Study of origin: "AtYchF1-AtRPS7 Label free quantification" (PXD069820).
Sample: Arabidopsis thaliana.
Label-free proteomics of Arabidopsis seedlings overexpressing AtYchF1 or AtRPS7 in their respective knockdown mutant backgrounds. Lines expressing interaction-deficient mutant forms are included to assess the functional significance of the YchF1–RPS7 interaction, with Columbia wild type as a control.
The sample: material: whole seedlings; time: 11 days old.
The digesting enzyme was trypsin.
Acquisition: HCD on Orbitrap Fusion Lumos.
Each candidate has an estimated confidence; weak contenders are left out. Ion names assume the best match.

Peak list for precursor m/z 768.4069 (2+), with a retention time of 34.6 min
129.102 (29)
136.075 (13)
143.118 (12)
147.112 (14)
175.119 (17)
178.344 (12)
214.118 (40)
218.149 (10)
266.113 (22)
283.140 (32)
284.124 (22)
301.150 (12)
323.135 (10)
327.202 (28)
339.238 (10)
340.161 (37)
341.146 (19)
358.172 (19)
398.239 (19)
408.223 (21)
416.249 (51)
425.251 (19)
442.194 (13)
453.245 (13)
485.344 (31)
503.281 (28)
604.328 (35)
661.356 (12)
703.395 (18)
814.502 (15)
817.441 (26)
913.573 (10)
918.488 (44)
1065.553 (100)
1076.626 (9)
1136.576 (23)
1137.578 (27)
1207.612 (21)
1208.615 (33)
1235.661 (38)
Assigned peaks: 129.102 = y1-H2O | 147.112 = y1 | 214.118 = int(NV) | 218.149 = y2 | 283.140 = b2-H2O | 284.124 = b2-NH3 | 301.150 = b2 | 340.161 = b3-H2O | 341.146 = b3-NH3 | 358.172 = b3 | 398.239 = y4-H2O | 416.249 = y4 | 453.245 = b4-H2O | 503.281 = y5 | 604.328 = y6 | 703.395 = y7 | 817.441 = y8 | 918.488 = y9 | 1065.553 = y10 | 1235.661 = y12
Proposed sequence: EK(+43.01)GIFTNVTSPTAK
P(correct): 75%
Next best: (+43.01)-EKGIFTNVTSPTAK [15%]
Positional isomers that this scan does not fully resolve.